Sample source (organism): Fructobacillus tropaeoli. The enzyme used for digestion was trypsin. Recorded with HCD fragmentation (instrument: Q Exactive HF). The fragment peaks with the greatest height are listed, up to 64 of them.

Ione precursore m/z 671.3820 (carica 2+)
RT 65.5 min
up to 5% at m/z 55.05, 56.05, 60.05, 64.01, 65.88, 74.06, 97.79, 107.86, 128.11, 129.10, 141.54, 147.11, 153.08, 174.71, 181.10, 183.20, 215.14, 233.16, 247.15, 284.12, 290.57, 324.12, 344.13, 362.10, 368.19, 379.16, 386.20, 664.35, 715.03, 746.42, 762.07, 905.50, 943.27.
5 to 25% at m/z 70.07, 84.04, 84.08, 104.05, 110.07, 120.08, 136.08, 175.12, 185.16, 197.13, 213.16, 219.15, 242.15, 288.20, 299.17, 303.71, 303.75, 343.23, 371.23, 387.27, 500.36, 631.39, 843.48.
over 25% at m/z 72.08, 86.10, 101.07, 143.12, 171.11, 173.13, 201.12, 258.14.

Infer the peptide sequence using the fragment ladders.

Precursor record: m/z 671.3820 | charge 2+ | neutral mass 1340.749 Da.

y fragments, read from the C-terminus, starting with one water and one proton (19.018):
y1 175.12: +156.10 = R
y2 288.20: +113.08 = L/I
y3 387.27: +99.07 = V
y4 500.36: +113.09 = L/I
y5 631.39: +131.03 = M
y6 746.42: +115.03 = D
y7 843.48: +97.06 = P
Between the last y ion and the whole peptide (MH+): 498.28 = an unresolved gap

Reading from the N-terminal end, the b series starts at a proton (1.007):
b2 201.12: +200.11 = a gap consistent with L/I + S, or T + V
b3 258.14: +57.02 = G
b4 371.23: +113.09 = L/I

Across the two ladders, b 371.23 to the complement of y 843.48: 128.05 = Q

Combined: (200.11 Da)GLQPDMLVLR. These steps give only the mass of each gap. Read L as L or I.

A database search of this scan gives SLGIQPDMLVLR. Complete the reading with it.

Gap 200.11 -> SL (200.116)
Total: 1340.749 Da calculated, 1340.749 Da from the precursor.

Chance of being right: 99%
Marked peaks:
- L/I immonium, 86.10
- b3+, 258.14
- int. LG-CO, 143.12
- a2+, 173.13
- V immonium, 72.08
- b2+, 201.12
- int. LG, 171.11
- Q immonium, 101.07
- P immonium, 70.07
- a4+, 343.23
- y7+, 843.48
- M immonium, 104.05
- y5+, 631.39
- y1+, 175.12
- int. GIQ, 299.17
- y2+, 288.20
- b4+, 371.23
- Q-NH3 immonium, 84.04
- int. LV, 213.16
- y4+, 500.36
- int. LV-CO, 185.16
- int. IQ, 242.15
- y3+, 387.27
- a1+, 60.05
- y6+, 746.42